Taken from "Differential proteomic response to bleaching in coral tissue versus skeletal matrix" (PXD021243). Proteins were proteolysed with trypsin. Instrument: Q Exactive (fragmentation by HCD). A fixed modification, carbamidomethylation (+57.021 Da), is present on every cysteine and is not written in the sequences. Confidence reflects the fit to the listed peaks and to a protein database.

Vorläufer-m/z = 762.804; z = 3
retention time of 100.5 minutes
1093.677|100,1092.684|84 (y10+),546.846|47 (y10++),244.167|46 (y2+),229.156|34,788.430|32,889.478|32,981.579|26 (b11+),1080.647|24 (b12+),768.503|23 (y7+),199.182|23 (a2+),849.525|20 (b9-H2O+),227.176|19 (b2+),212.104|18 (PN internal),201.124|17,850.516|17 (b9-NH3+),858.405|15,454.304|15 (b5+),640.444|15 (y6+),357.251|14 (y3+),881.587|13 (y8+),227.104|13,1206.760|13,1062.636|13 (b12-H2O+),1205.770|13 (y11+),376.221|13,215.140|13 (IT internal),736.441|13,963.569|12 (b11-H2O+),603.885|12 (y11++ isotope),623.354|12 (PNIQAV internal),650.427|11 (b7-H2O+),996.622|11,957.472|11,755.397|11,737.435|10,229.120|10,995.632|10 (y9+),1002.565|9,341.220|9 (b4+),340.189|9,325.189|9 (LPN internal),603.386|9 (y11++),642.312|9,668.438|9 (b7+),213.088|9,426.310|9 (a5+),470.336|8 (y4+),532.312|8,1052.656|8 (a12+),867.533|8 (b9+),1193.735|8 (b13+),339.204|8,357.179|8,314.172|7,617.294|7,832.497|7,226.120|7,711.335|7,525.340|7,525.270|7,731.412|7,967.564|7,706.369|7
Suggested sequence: LLGGITIAQGGVLPNIQAVLLPK at M+1 - probable, 90%
Modified residues: none
Share of listed intensity explained: 55%
Precursor neutral mass: 2285.390 Da (M+1 peak)
Residues whose order the peaks leave open: T6-I7, A8-Q9, A18-V19, P22-K23